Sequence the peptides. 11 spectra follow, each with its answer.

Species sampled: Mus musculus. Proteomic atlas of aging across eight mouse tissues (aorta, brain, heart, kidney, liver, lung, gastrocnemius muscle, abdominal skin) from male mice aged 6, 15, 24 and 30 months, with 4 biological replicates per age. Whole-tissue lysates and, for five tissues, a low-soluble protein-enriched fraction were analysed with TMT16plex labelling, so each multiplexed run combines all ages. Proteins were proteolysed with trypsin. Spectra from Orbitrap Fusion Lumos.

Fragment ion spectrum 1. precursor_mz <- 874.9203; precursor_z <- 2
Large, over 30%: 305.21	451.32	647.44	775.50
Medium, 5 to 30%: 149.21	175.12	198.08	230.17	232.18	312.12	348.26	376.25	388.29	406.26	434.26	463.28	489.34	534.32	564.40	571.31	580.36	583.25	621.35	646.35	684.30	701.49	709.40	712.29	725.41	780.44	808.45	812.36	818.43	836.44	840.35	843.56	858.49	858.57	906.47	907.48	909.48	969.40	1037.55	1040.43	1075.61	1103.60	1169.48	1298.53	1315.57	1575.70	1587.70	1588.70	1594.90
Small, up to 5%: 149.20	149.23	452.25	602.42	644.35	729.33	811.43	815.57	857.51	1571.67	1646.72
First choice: [+304.2071]-EC[+45.9877]EQEAEEK[+304.2071]
Probability: 90%
Source protein: Golgin subfamily A member 4 (Golga4, Q91VW5) | Taxon: Mus musculus | Measured neutral mass: 1747.826 Da
Assigned peaks: 451.32 -> y1, 580.36 -> y2, 709.40 -> y3, 780.44 -> y4, 909.48 -> y5, 1037.55 -> y6, 434.26 -> b1, 583.25 -> b2, 712.29 -> b3, 840.35 -> b4, 969.40 -> b5, 1040.43 -> b6, 1169.48 -> b7, 1298.53 -> b8, 406.26 -> a1, 684.30 -> a3, 812.36 -> a4, 305.21 -> tag ion

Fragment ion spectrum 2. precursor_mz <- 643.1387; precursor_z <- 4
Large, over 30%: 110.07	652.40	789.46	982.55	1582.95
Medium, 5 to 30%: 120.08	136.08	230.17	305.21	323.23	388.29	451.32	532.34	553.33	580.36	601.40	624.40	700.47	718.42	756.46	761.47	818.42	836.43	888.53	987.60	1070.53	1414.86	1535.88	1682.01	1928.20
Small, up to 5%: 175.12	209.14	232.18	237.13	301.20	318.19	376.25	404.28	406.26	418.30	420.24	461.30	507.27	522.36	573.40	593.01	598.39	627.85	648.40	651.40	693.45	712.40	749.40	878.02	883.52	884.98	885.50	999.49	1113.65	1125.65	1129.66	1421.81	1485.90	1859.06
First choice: (+304.21)-TFVHVVPAK(+304.21)PEGTFK(+304.21)
Probability: 99%
Formula: C103[13C]21H196N22[15N]6O29 | Share of listed intensity explained: 71% | Bonds covered: 13 of 14 | Source protein: Large ribosomal subunit protein bL27m (Mrpl27, Q99N92) | Taxon: Mus musculus | Measured neutral mass: 2568.526 Da
Assigned peaks: 451.32 -> y1, 598.39 -> y2, 756.46 -> y4, 885.50 -> y5, 982.55 -> y6, 1414.86 -> y7, 1485.90 -> y8, 1582.95 -> y9, 1682.01 -> y10, 406.26 -> b1, 553.33 -> b2, 652.40 -> b3, 789.46 -> b4, 888.53 -> b5, 987.60 -> b6, 624.40 -> a3, 761.47 -> a4, 209.14 -> internal-VH-CO, 237.13 -> internal-VH, 601.40 -> internal-PAK(+304.21), 700.47 -> internal-VPAK(+304.21), 110.07 -> imm. H, 120.08 -> imm. F, 305.21 -> tag ion

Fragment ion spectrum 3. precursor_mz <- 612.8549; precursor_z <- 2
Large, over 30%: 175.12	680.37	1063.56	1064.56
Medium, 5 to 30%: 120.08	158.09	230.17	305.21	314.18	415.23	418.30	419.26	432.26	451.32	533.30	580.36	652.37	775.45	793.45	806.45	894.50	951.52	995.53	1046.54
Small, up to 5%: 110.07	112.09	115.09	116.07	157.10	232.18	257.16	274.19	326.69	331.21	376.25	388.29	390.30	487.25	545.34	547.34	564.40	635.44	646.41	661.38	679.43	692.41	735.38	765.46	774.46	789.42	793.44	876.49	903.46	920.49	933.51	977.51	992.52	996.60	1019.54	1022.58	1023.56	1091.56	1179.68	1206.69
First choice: (+304.21)-NNFITGVR
Probability: 99%
Formula: C48[13C]7H90N14[15N]2O15 | Share of listed intensity explained: 43% | Bonds covered: 7 of 7 | Source protein: Proton-coupled zinc antiporter SLC30A9, mitochondrial (Slc30a9, Q5IRJ6) | Taxon: Mus musculus | Measured neutral mass: 1223.695 Da
Assigned peaks: 175.12 -> y1, 274.19 -> y2, 331.21 -> y3, 432.26 -> y4, 545.34 -> y5, 692.41 -> y6, 806.45 -> y7, 419.26 -> b1, 533.30 -> b2, 680.37 -> b3, 793.45 -> b4, 894.50 -> b5, 951.52 -> b6, 158.09 -> y1-NH3, 257.16 -> y2-NH3, 314.18 -> y3-NH3, 415.23 -> y4-NH3, 789.42 -> y7-NH3, 876.49 -> b5-H2O, 933.51 -> b6-H2O, 652.37 -> a3, 765.46 -> a4, 157.10 -> internal-GV, 112.09 -> imm. R-NH3, 120.08 -> imm. F, 305.21 -> tag ion

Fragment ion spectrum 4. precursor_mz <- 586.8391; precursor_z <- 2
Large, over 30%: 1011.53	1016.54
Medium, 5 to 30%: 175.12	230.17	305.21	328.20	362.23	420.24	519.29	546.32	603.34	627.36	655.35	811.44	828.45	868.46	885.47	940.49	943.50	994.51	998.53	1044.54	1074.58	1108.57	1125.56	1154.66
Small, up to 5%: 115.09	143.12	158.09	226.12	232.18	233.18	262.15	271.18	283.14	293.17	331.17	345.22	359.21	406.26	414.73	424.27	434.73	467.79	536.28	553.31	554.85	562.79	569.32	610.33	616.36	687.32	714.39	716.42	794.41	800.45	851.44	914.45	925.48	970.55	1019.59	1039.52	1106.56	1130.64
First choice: (+304.21)-GPSGPQGIR
Probability: 99%
Formula: C44[13C]7H86N14[15N]2O15 | Share of listed intensity explained: 29% | Bonds covered: 7 of 8 | Source protein: Collagen alpha-2(I) chain (Col1a2, Q01149) | Taxon: Mus musculus | Measured neutral mass: 1171.664 Da
Assigned peaks: 175.12 -> y1, 345.22 -> y3, 627.36 -> y6, 714.39 -> y7, 811.44 -> y8, 362.23 -> b1, 546.32 -> b3, 603.34 -> b4, 828.45 -> b6, 885.47 -> b7, 158.09 -> y1-NH3, 271.18 -> y2-NH3, 328.20 -> y3-NH3, 553.31 -> y5-NH3, 610.33 -> y6-NH3, 794.41 -> y8-NH3, 800.45 -> a6, 283.14 -> internal-GPQ, 305.21 -> tag ion

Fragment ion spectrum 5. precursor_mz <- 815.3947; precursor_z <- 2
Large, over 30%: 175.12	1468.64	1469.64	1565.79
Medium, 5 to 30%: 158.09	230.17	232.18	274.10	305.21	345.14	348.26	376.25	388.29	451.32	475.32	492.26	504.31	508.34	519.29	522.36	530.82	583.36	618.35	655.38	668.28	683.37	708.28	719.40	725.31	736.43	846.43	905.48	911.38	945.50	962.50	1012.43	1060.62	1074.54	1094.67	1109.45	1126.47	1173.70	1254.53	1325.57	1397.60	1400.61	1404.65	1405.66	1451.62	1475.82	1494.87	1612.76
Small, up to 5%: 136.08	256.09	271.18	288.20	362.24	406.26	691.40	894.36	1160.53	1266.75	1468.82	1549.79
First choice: [+304.2071]-AQNTWGC[+45.9877]GSSLR
Probability: 90%
Source protein: Prelamin-A/C (Lmna, P48678) | Taxon: Mus musculus | Measured neutral mass: 1628.775 Da
Assigned peaks: 175.12 -> y1, 288.20 -> y2, 519.29 -> y5, 668.28 -> y6, 725.31 -> y7, 911.38 -> y8, 1012.43 -> y9, 1126.47 -> y10, 1254.53 -> y11, 376.25 -> b1, 504.31 -> b2, 618.35 -> b3, 719.40 -> b4, 905.48 -> b5, 962.50 -> b6, 158.09 -> y1-NH3, 271.18 -> y2-NH3, 708.28 -> y7-NH3, 894.36 -> y8-NH3, 1109.45 -> y10-NH3, 348.26 -> a1, 691.40 -> a4, 305.21 -> tag ion

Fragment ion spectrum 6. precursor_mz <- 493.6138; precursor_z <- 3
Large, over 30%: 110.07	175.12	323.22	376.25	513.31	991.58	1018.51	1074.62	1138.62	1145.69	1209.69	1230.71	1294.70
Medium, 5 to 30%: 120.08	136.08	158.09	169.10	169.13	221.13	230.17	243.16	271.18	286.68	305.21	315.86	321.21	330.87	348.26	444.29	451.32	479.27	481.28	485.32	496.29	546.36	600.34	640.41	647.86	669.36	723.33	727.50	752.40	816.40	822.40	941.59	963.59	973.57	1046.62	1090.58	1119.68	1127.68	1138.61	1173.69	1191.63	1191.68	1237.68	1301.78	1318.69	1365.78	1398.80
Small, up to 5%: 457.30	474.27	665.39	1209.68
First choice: [+304.2071]-RPVVGQC[+45.9877]TIR
Probability: 90%
Source protein: Dysferlin (Dysf, Q9ESD7) | Taxon: Mus musculus | Measured neutral mass: 1477.820 Da
Assigned peaks: 175.12 -> y1, 723.33 -> y6, 822.40 -> y7, 1018.51 -> y9, 941.59 -> b6, 1090.58 -> b7, 1191.63 -> b8, 158.09 -> y1-NH3, 271.18 -> y2-NH3, 640.41 -> b3-NH3, 305.21 -> tag ion

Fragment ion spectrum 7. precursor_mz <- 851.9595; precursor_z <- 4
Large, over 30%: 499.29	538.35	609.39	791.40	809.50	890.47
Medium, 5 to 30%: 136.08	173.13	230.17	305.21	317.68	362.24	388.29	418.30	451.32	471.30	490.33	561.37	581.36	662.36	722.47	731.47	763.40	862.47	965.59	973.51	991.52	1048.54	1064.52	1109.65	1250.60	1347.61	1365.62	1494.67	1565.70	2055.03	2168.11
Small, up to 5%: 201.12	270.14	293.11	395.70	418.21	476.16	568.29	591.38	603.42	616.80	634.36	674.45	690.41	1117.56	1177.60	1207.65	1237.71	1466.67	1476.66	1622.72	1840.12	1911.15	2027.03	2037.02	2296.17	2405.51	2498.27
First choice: (+304.21)-GHYEVTGSDDEAGK(+304.21)LQGSGVSLASK(+304.21)
Probability: 99%
Formula: C128[13C]21H241N33[15N]6O50 | Share of listed intensity explained: 91% | Bonds covered: 22 of 24 | Source protein: AHNAK nucleoprotein (Ahnak, E9Q616) | Taxon: Mus musculus | Measured neutral mass: 3403.809 Da
Assigned peaks: 451.32 -> y1, 538.35 -> y2, 609.39 -> y3, 722.47 -> y4, 809.50 -> y5, 965.59 -> y7, 1109.65 -> y9, 1237.71 -> y10, 1840.12 -> y13, 1911.15 -> y14, 1207.65 -> y19++, 362.24 -> b1, 499.29 -> b2, 662.36 -> b3, 791.40 -> b4, 890.47 -> b5, 991.52 -> b6, 1048.54 -> b7, 568.29 -> b8++, 1250.60 -> b9, 1365.62 -> b10, 1494.67 -> b11, 1565.70 -> b12, 1622.72 -> b13, 2055.03 -> b14, 2168.11 -> b15, 2296.17 -> b16, 591.38 -> y3-H2O, 973.51 -> b6-H2O, 1117.56 -> b8-H2O, 616.80 -> b9-H2O++, 1347.61 -> b10-H2O, 1476.66 -> b11-H2O, 2037.02 -> b14-H2O, 471.30 -> a2, 634.36 -> a3, 763.40 -> a4, 862.47 -> a5, 1466.67 -> a11, 2027.03 -> a14, 173.13 -> internal-VT-CO, 201.12 -> internal-VT, 293.11 -> internal-YE, 490.33 -> internal-GK(+304.21), 561.37 -> internal-AGK(+304.21), 603.42 -> internal-GK(+304.21)L, 674.45 -> internal-K(+304.21)LQ, 690.41 -> internal-EAGK(+304.21), 731.47 -> internal-GK(+304.21)LQ, 136.08 -> imm. Y, 305.21 -> tag ion

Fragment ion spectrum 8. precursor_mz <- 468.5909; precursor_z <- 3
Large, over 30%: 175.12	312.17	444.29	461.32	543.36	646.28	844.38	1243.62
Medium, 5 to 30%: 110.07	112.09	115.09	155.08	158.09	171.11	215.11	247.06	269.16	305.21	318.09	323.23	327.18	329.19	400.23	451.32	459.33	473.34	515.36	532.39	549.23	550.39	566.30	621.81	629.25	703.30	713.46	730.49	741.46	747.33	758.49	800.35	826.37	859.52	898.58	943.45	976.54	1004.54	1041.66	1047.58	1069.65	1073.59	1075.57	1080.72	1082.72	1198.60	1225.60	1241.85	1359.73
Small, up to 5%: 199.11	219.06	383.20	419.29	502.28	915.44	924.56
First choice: [+304.2071]-RVPTPC[+45.9877]APGR
Probability: 90%
Source protein: Latent-transforming growth factor beta-binding protein 4 (Ltbp4, Q8K4G1) | Taxon: Mus musculus | Measured neutral mass: 1402.751 Da
Assigned peaks: 175.12 -> y1, 329.19 -> y3, 400.23 -> y4, 549.23 -> y5, 646.28 -> y6, 747.33 -> y7, 844.38 -> y8, 943.45 -> y9, 461.32 -> b1, 758.49 -> b4, 1004.54 -> b6, 1075.57 -> b7, 158.09 -> y1-NH3, 215.11 -> y2-NH3, 312.17 -> y3-NH3, 383.20 -> y4-NH3, 629.25 -> y6-NH3, 826.37 -> y8-H2O, 543.36 -> b2-NH3, 741.46 -> b4-NH3, 532.39 -> a2, 730.49 -> a4, 976.54 -> a6, 1047.58 -> a7, 155.08 -> internal-PG, 171.11 -> internal-PT-CO, 199.11 -> internal-PT, 219.06 -> internal-PC[+45.9877]-CO, 247.06 -> internal-PC[+45.9877], 318.09 -> internal-PC[+45.9877]A, 112.09 -> imm. R-NH3, 305.21 -> tag ion

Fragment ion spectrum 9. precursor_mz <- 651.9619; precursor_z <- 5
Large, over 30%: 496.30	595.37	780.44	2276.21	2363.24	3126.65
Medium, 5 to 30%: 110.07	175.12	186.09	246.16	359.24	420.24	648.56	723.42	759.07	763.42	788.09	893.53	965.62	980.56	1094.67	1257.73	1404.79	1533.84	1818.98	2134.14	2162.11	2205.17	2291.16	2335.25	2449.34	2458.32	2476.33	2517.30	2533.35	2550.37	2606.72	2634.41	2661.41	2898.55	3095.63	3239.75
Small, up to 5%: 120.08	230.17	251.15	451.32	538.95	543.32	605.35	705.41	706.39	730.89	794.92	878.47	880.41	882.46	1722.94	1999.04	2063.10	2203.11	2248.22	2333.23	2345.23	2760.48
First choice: (+304.21)-DK(+304.21)LEYFEERPFAAASIGQVHLAR
Probability: 99%
Formula: C136[13C]14H233N35[15N]4O41 | Share of listed intensity explained: 82% | Bonds covered: 19 of 22 | Source protein: Atypical kinase COQ8A, mitochondrial (Coq8a, Q60936) | Taxon: Mus musculus | Measured neutral mass: 3254.773 Da
Assigned peaks: 175.12 -> y1, 246.16 -> y2, 359.24 -> y3, 496.30 -> y4, 595.37 -> y5, 723.42 -> y6, 780.44 -> y7, 893.53 -> y8, 980.56 -> y9, 1722.94 -> y16, 1999.04 -> y18, 2162.11 -> y19, 2291.16 -> y20, 420.24 -> b1, 965.62 -> b3, 1094.67 -> b4, 1257.73 -> b5, 1404.79 -> b6, 1533.84 -> b7, 1818.98 -> b9, 2063.10 -> b11, 2134.14 -> b12, 2205.17 -> b13, 2276.21 -> b14, 2363.24 -> b15, 2476.33 -> b16, 2533.35 -> b17, 2661.41 -> b18, 2760.48 -> b19, 706.39 -> y6-NH3, 763.42 -> y7-NH3, 2345.23 -> b15-H2O, 2458.32 -> b16-H2O, 2248.22 -> a14, 2335.25 -> a15, 648.56 -> parent-NH3^5, 186.09 -> internal-GQ, 251.15 -> internal-HL, 110.07 -> imm. H, 120.08 -> imm. F

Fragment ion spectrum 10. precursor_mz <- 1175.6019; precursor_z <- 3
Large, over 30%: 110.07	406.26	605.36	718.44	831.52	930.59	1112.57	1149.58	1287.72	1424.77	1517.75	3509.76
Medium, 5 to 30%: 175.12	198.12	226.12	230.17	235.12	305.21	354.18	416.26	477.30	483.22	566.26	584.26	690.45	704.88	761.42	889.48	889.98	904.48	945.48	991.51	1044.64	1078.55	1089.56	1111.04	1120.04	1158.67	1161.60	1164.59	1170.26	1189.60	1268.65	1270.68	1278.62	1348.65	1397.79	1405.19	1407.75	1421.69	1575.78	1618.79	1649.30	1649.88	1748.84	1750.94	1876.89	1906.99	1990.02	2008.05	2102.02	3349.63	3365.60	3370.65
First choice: (+304.21)-TAQIIVNNEHPQQETPAAEASSGATTGTVAAR
Probability: 99%
Formula: C141[13C]7H243N43[15N]2O54 | Share of listed intensity explained: 69% | Bonds covered: 22 of 31 | Source protein: EGF-containing fibulin-like extracellular matrix protein 1 (Efemp1, Q8BPB5) | Taxon: Mus musculus | Measured neutral mass: 3523.784 Da
Assigned peaks: 175.12 -> y1, 416.26 -> y4, 904.48 -> y10, 991.51 -> y11, 1078.55 -> y12, 1149.58 -> y13, 1278.62 -> y14, 1517.75 -> y17, 1618.79 -> y18, 406.26 -> b1, 477.30 -> b2, 605.36 -> b3, 718.44 -> b4, 831.52 -> b5, 930.59 -> b6, 1044.64 -> b7, 1158.67 -> b8, 1287.72 -> b9, 1424.77 -> b10, 761.42 -> b11++, 1649.88 -> b12, 889.48 -> b13++, 1906.99 -> b14, 2008.05 -> b15, 1407.75 -> b10-NH3, 945.48 -> b14-NH3++, 1990.02 -> b15-H2O, 690.45 -> a4, 198.12 -> internal-PQ-CO, 226.12 -> internal-PQ, 235.12 -> internal-HP, 354.18 -> internal-PQQ, 483.22 -> internal-PQQE, 584.26 -> internal-PQQET, 110.07 -> imm. H, 305.21 -> tag ion, 889.98 -> b13++ iso1

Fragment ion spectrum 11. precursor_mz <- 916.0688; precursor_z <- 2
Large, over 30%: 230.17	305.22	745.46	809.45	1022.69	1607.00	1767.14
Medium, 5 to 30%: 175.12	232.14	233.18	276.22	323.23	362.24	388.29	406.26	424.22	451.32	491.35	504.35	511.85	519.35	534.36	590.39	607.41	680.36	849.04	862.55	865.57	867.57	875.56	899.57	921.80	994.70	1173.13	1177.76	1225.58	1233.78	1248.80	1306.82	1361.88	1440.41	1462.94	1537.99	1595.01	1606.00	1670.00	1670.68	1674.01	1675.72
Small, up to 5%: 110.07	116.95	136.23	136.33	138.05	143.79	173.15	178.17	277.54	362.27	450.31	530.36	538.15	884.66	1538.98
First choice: (+304.21)-TLAK(+304.21)PNM(+15.99)K(+304.21)
Probability: 99%
Formula: C63[13C]21H146N14[15N]6O21S | Share of listed intensity explained: 46% | Bonds covered: 6 of 7 | Source protein: Trifunctional enzyme subunit beta, mitochondrial (Hadhb, Q99JY0) | Taxon: Mus musculus | Measured neutral mass: 1830.123 Da
Assigned peaks: 451.32 -> y1, 809.45 -> y4, 406.26 -> b1, 519.35 -> b2, 590.39 -> b3, 1022.69 -> b4, 511.85 -> b4++, 1233.78 -> b6, 534.36 -> y2-CH4SO, 745.46 -> y4-CH4SO, 1177.76 -> y5-CH4SO, 1248.80 -> y6-CH4SO, 1361.88 -> y7-CH4SO, 491.35 -> a2, 994.70 -> a4, 305.22 -> tag ion